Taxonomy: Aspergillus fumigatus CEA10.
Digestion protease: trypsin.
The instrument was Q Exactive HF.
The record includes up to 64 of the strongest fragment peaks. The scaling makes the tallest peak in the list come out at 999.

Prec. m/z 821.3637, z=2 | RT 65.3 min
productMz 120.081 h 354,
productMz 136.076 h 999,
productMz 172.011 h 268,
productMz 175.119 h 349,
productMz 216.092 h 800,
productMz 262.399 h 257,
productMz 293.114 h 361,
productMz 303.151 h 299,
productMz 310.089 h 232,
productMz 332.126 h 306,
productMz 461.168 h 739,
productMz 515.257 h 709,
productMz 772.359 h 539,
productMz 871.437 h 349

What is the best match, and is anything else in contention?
{"(-17.03)-QGYEYFVQEPNER": "99%"}

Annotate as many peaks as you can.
{"immonium F": 120.081, "immonium Y": 136.076, "y1": 175.119, "int(YE)": 293.114, "b3": 332.126, "b4": 461.168, "y4": 515.257, "y6": 772.359, "y7": 871.437}

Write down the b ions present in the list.
b3 and b4.

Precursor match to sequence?
Expected m/z 821.3626; deviation +1.3 ppm.

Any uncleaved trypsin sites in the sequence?
None.

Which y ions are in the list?
y1, y4, y6 and y7.